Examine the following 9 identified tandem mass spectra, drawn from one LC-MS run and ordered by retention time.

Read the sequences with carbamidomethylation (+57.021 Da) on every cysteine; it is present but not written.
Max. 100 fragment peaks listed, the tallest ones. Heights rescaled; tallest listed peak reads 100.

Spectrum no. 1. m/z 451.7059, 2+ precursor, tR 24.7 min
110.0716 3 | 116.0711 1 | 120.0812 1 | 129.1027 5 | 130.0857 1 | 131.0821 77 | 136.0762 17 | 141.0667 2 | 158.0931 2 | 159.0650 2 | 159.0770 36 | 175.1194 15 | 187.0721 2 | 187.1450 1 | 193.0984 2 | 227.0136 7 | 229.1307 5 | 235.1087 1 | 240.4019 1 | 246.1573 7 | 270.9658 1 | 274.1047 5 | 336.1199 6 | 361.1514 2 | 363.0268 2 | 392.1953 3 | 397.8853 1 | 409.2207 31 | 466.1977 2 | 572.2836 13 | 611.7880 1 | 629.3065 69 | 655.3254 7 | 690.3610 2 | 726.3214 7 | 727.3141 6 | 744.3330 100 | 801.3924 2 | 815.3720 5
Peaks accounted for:
- y6, 744.3330
- a2, 131.0821
- y5, 629.3065
- b2, 159.0770
- y3, 409.2207
- immonium Y, 136.0762
- y1, 175.1194
- y4, 572.2836
- y2, 246.1573
- y6-18, 726.3214
- y6-17, 727.3141
- internal DGY, 336.1199
- b3, 274.1047
- y7, 815.3720
- y2-17, 229.1307
- y3-17, 392.1953
- internal AD, 187.0721
- y1-17, 158.0931
- b2-18, 141.0667
- internal YA, 235.1087
Proposed peptides: {"SADGYYAR": 0.99}
Bonds covered: 7 of 7

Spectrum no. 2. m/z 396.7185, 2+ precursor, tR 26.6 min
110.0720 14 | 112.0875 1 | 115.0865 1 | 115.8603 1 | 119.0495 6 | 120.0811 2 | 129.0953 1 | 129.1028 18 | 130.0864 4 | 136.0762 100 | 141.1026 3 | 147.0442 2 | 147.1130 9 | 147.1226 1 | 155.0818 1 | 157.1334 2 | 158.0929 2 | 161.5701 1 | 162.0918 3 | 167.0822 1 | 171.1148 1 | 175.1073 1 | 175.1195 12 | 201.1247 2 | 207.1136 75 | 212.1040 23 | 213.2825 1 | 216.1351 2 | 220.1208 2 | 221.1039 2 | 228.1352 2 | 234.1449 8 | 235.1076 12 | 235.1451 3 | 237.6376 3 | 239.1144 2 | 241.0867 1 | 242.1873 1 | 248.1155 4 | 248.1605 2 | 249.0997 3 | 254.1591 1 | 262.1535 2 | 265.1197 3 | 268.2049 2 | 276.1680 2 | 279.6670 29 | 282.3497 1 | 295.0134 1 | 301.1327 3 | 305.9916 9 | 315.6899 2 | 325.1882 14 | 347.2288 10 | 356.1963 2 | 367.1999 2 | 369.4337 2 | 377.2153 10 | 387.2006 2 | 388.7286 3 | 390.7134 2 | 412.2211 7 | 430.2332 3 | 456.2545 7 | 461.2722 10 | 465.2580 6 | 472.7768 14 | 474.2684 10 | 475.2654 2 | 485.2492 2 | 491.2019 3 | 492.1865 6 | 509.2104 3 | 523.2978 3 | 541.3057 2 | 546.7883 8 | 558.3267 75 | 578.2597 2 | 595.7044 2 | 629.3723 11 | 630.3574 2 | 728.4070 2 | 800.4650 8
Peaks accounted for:
- immonium Y, 136.0762
- a2, 207.1136
- y5, 558.3267
- y5^2, 279.6670
- internal PN, 212.1040
- y1-18, 129.1028
- internal PNL, 325.1882
- b2, 235.1076
- y3, 347.2288
- y4, 461.2722
- y1, 147.1130
- y2, 234.1449
- internal PNLS, 412.2211
- y1-17, 130.0864
- internal NL, 228.1352
- y2-18, 216.1351
- internal LS, 201.1247
Proposed peptides: {"YAPNLSK": 0.99}
Bonds covered: 5 of 6

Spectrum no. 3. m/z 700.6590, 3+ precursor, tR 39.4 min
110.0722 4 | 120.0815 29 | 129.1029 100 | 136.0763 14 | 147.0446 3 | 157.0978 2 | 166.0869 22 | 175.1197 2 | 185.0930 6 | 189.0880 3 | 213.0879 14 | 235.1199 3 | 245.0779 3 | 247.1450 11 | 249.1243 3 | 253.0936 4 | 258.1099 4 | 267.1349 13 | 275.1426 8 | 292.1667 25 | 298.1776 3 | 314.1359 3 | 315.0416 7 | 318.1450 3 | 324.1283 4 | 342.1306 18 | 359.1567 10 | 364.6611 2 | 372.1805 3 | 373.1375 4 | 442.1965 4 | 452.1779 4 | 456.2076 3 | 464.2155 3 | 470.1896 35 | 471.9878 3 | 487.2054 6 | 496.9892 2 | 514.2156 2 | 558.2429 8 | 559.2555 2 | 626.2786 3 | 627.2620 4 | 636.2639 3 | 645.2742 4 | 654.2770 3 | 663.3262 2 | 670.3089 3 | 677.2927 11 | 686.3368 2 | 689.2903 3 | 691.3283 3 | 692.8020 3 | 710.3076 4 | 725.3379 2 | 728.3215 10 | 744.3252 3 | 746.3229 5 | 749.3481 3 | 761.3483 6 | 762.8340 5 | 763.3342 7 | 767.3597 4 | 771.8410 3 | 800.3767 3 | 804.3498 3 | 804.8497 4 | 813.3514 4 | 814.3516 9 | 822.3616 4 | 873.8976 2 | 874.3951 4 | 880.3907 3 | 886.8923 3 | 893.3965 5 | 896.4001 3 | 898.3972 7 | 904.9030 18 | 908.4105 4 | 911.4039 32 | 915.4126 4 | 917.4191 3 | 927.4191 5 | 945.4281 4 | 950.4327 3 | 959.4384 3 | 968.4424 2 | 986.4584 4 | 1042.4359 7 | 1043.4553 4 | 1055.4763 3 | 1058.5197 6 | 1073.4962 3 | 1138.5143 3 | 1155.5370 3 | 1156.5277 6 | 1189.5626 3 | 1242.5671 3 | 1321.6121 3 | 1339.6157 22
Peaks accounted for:
- internal PDEQ, 470.1896
- y8, 911.4039
- immonium F, 120.0815
- b2, 292.1667
- y12, 1339.6157
- y1, 166.0869
- internal PDE, 342.1306
- y16^2, 904.9030
- immonium Y, 136.0763
- internal PD, 213.0879
- y2, 267.1349
- y6, 677.2927
- y7, 814.3516
- internal PHHDA, 558.2429
- b2-17, 275.1426
- y9, 1042.4359
- b6, 761.3483
- b9, 1058.5197
- internal PS, 185.0930
- internal PHHD, 487.2054
- b8-18, 927.4191
- y8-18, 893.3965
- internal EQ, 258.1099
- b15^2 M+1, 874.3951
- internal PHHDAS, 645.2742
- immonium H, 110.0722
- b8, 945.4281
- internal EQPS, 442.1965
- internal DEQ, 373.1375
- internal HD, 253.0936
- b16-18^2, 908.4105
- y12^2, 670.3089
- internal PH, 235.1199
- y11, 1242.5671
- internal PHH, 372.1805
- b16^2, 917.4191
- y10, 1155.5370
- y8^2, 456.2076
- internal PDEQPS, 654.2770
- b17-17^2, 959.4384
- b10, 1189.5626
- internal PSL, 298.1776
- internal DE, 245.0779
- b6-17, 744.3252
- b8-18^2, 464.2155
- internal ST, 189.0880
- y2-18, 249.1243
- y12-18, 1321.6121
- internal PS-28, 157.0978
- internal PSLMPH, 663.3262
- b15^2, 873.8976
- y13-18^2, 725.3379
Proposed peptides: {"YKPDEQPSLMPHHDASTF": 0.99}
Bonds covered: 11 of 17

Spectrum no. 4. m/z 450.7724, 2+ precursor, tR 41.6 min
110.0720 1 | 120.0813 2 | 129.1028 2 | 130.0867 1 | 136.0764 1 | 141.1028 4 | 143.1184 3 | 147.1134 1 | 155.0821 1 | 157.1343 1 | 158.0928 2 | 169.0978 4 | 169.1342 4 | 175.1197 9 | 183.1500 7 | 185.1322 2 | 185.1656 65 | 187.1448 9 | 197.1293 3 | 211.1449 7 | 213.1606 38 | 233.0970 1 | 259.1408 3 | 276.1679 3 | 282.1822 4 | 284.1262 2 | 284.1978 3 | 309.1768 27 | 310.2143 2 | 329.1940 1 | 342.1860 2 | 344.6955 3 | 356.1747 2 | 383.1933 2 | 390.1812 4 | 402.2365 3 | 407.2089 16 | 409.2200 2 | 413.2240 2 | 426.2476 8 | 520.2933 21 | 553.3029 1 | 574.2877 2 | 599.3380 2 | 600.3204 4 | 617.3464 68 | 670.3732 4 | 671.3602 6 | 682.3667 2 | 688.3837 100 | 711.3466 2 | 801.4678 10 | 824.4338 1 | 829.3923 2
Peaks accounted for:
- y6, 688.3837
- y5, 617.3464
- a2, 185.1656
- b2, 213.1606
- y5^2, 309.1768
- y4, 520.2933
- y3, 407.2089
- y7, 801.4678
- y1, 175.1197
- internal PL, 211.1449
- internal PL-28, 183.1500
- y6-17, 671.3602
- y5-17, 600.3204
- y6-18, 670.3732
- internal AP, 169.0978
- internal AP-28, 141.1028
- internal IAP, 282.1822
- y3-17, 390.1812
- b3, 284.1978
- y6^2, 344.6955
- y2, 276.1679
- y2-17, 259.1408
- internal PLM, 342.1860
- y1-17, 158.0928
- internal APLM, 413.2240
- y5-18, 599.3380
- internal MT, 233.0970
Proposed peptides: {"VIAPLMTR": 0.99}
Bonds covered: 7 of 7

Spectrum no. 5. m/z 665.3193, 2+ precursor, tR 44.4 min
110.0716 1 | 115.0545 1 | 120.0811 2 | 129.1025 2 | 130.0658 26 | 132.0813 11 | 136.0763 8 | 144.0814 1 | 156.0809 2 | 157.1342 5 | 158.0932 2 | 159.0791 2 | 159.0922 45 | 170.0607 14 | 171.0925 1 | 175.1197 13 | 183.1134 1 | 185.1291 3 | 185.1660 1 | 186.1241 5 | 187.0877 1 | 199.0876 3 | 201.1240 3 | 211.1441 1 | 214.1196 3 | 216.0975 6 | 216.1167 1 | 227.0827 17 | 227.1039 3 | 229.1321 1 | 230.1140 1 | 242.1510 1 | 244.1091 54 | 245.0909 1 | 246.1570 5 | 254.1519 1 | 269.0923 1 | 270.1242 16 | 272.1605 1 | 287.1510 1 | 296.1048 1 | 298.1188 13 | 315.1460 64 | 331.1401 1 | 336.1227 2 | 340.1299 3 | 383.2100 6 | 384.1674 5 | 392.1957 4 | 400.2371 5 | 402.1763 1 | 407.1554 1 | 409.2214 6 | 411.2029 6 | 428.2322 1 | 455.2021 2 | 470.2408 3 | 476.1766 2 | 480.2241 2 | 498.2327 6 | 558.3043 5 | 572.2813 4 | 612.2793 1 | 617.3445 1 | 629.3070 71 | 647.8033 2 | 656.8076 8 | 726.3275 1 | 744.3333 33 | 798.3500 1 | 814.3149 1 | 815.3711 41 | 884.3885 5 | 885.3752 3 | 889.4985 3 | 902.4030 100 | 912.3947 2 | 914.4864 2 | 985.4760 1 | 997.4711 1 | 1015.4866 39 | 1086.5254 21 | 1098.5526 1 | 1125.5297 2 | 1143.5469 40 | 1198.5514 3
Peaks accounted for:
- y8, 902.4030
- y5, 629.3070
- b3, 315.1460
- b2, 244.1091
- immonium W, 159.0922
- y7, 815.3711
- y11, 1143.5469
- y9, 1015.4866
- y6, 744.3333
- y10, 1086.5254
- y1, 175.1197
- immonium Y, 136.0763
- p-17^2, 656.8076
- y3, 409.2214
- a4, 400.2371
- y8-18, 884.3885
- y2, 246.1570
- internal AL-28, 157.1342
- y4, 572.2813
- y3-17, 392.1957
- internal LS, 201.1240
- y8-17, 885.3752
- internal AL, 185.1291
- y1-17, 158.0932
- y11-18, 1125.5297
- internal DGY, 336.1227
- internal ALS-18, 254.1519
- y5-17, 612.2793
- internal LS-18, 183.1134
- internal GAL, 242.1510
- internal ALS, 272.1605
- b4, 428.2322
- y9-18, 997.4711
- y6-18, 726.3275
- a3, 287.1510
- internal ADGY, 407.1554
- y7-17, 798.3500
- a2, 216.1167
- y2-17, 229.1321
Proposed peptides: {"WGALSADGYYAR": 0.99}
Bonds covered: 11 of 11

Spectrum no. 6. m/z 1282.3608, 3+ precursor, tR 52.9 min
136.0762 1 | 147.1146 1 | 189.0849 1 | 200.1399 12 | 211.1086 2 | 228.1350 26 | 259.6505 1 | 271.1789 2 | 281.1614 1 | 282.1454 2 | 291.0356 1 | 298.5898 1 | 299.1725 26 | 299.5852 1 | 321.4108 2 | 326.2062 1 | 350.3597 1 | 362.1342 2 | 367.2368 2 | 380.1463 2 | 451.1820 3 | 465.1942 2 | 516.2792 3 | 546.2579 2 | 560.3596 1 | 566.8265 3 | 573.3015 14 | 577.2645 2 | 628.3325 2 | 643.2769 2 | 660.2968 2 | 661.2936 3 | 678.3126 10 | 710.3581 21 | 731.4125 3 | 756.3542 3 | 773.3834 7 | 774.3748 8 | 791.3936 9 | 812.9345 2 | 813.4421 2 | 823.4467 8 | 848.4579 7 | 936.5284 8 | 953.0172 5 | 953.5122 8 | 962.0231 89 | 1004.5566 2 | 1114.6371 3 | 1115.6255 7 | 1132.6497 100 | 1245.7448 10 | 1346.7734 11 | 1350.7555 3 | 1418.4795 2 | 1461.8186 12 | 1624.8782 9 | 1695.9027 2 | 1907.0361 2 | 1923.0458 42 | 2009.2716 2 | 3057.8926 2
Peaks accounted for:
- y11, 1132.6497
- b16^2, 962.0231
- b16, 1923.0458
- internal NLA, 299.1725
- internal NL, 228.1350
- y7, 710.3581
- y6, 573.3015
- internal NL-28, 200.1399
- y14, 1461.8186
- y13, 1346.7734
- y12, 1245.7448
- y15, 1624.8782
- y9, 936.5284
- y8, 823.4467
- b16-17^2, 953.5122
- b14^2, 848.4579
- y11-17, 1115.6255
- b16-18^2, 953.0172
- y11^2, 566.8265
- y14^2, 731.4125
- internal AYDT, 451.1820
- y5, 516.2792
- y11-18, 1114.6371
- y15^2 M+1, 813.4421
- b14, 1695.9027
- internal YDT-18, 362.1342
- y15^2, 812.9345
- internal YDT, 380.1463
- immonium Y, 136.0762
- internal PVLIH, 560.3596
- y1, 147.1146
Proposed peptides: {"[Acetyl]-LDEVVLKFEMGHVRARNLAYDTLPVLIHGNGPTK": 0.90}
Bonds covered: 13 of 33

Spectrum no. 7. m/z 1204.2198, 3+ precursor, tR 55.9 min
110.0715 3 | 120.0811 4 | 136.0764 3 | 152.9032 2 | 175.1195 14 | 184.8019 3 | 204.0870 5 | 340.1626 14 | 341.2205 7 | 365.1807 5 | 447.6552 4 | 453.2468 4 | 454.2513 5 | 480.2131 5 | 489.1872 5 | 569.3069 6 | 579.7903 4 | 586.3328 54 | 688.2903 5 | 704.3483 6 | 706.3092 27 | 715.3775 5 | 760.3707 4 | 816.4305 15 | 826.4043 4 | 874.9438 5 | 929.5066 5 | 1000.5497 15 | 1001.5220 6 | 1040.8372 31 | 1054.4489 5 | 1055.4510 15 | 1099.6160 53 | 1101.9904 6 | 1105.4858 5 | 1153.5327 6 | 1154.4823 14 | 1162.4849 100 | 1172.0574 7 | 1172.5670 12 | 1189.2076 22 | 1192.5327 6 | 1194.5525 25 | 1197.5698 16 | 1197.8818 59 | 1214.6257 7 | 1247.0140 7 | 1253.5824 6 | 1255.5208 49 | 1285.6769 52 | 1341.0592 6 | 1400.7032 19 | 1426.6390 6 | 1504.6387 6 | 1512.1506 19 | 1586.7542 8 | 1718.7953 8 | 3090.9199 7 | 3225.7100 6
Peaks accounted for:
- y5, 586.3328
- y10, 1099.6160
- y12, 1285.6769
- y13, 1400.7032
- y7, 816.4305
- y9, 1000.5497
- b19-18^2, 1154.4823
- y1, 175.1195
- b30^2, 1718.7953
- y11, 1214.6257
- y5-17, 569.3069
- b26-17^2, 1504.6387
- y8, 929.5066
- y6, 715.3775
- immonium F, 120.0811
- immonium Y, 136.0764
Proposed peptides: {"MGADLCRQDRSCTYYFSVDADVALTEPNSLR": 0.90}
Bonds covered: 10 of 30

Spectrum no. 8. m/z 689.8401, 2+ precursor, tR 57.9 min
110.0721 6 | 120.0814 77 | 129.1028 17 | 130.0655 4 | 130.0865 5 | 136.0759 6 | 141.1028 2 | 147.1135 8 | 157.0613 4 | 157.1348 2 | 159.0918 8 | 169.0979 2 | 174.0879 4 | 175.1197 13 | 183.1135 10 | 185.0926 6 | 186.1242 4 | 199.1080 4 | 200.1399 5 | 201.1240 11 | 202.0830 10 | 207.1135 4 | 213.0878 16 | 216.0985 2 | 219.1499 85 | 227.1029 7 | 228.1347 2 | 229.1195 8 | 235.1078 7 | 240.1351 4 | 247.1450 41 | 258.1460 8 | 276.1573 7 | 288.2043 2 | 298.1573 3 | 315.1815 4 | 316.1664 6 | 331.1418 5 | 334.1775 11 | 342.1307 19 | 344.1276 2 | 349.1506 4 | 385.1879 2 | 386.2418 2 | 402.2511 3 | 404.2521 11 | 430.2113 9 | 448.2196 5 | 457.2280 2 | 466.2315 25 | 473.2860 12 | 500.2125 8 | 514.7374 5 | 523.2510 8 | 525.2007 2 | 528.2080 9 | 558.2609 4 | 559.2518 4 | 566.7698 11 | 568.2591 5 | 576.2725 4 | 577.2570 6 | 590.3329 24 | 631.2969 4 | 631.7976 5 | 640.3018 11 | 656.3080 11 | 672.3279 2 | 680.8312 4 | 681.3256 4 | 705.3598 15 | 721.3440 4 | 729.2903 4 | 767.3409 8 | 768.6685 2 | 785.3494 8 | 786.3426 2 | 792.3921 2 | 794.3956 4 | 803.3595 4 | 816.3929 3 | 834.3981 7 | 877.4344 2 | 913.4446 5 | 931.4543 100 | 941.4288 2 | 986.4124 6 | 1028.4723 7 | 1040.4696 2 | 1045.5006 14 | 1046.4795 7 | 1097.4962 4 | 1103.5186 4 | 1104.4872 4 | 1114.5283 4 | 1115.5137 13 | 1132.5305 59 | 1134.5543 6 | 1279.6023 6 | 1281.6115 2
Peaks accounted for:
- y7, 931.4543
- a2, 219.1499
- immonium F, 120.0814
- y9, 1132.5305
- b2, 247.1450
- y7^2, 466.2315
- y4, 590.3329
- internal PED, 342.1307
- y1-18, 129.1028
- y5, 705.3598
- y8, 1045.5006
- y9-17, 1115.5137
- b6-18, 656.3080
- y3, 404.2521
- y10^2, 640.3018
- b3, 334.1775
- y9^2, 566.7698
- internal SN, 202.0830
- b4-18, 430.2113
- internal PEDW, 528.2080
- immonium W, 159.0918
- internal PEDWKE, 785.3494
- y2-18, 258.1460
- y8^2, 523.2510
- y1, 147.1135
- internal FS, 235.1078
- y6, 834.3981
- internal PE, 227.1029
- y8-17, 1028.4723
- y2, 276.1573
- b3-18, 316.1664
- y10, 1279.6023
- y1-17, 130.0865
- y7-18, 913.4446
- internal FSN-18, 331.1418
- y10-18^2 M+1, 631.7976
- b4, 448.2196
- y8-17^2, 514.7374
- y9-17^2, 558.2609
- p-17^2, 681.3256
- internal FS-28, 207.1135
- p-18^2, 680.8312
- b9, 1103.5186
- internal PE-28, 199.1080
- internal SN-28, 174.0879
- y9-18, 1114.5283
- y10-18^2, 631.2969
- internal WK, 315.1815
- internal FSN, 349.1506
- internal EDWK, 559.2518
- y6-18, 816.3929
- y7-18^2, 457.2280
- y3-18, 386.2418
Proposed peptides: {"VFSNPEDWKEK": 0.99}
Bonds covered: 10 of 10

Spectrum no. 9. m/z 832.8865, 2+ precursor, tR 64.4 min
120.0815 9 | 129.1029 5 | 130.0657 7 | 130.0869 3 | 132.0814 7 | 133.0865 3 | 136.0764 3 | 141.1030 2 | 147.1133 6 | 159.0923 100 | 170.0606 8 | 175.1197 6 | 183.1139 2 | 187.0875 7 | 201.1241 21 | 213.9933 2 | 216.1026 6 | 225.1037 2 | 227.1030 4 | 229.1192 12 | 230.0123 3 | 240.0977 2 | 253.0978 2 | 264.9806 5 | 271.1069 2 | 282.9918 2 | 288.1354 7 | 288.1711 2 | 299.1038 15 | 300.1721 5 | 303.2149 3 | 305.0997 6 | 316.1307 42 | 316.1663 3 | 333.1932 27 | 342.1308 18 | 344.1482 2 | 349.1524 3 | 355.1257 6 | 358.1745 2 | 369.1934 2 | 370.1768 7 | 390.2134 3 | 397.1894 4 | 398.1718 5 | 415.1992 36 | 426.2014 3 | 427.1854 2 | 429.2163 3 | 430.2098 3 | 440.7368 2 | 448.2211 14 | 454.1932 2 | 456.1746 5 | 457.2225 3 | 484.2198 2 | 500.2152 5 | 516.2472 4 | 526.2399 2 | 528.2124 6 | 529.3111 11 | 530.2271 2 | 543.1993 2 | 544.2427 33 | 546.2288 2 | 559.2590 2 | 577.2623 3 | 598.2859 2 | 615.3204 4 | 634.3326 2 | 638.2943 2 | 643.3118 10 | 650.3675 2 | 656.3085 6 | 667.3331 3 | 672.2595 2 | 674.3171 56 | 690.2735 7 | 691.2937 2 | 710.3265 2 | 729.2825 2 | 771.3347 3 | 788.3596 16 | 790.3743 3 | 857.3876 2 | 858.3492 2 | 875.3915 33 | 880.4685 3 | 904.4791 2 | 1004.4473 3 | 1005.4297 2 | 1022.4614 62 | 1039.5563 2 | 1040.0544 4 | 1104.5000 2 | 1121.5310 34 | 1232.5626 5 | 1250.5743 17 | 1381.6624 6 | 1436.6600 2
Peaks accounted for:
- immonium W, 159.0923
- y8, 1022.4614
- y5, 674.3171
- internal WE, 316.1307
- b3, 415.1992
- y9, 1121.5310
- b4, 544.2427
- y7, 875.3915
- y2, 333.1932
- a2, 201.1241
- internal PED, 342.1308
- y10, 1250.5743
- y6, 788.3596
- y3, 448.2211
- b2, 229.1192
- b5, 643.3118
- immonium F, 120.0815
- internal WE-28, 288.1354
- internal PEDW, 528.2124
- y5-18, 656.3085
- y1, 147.1133
- internal NPED, 456.1746
- y1-18, 129.1029
- internal LW, 300.1721
- y10-18, 1232.5626
- a4, 516.2472
- b3-18, 397.1894
- a5, 615.3204
- internal PE, 227.1030
- y1-17, 130.0869
- b6, 790.3743
- internal LWE, 429.2163
- y6-17, 771.3347
- y4, 577.2623
- y8-18, 1004.4473
- y2-17, 316.1663
- internal FSN, 349.1524
- y3-18, 430.2098
- y11, 1436.6600
- y9-17, 1104.5000
- y4-18, 559.2590
- y7-18, 857.3876
- y8-17, 1005.4297
Proposed peptides: {"DLWEVFSNPEDWK": 0.99}
Bonds covered: 11 of 12

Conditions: Organism(s): Homo sapiens. Method used for fragmentation: HCD.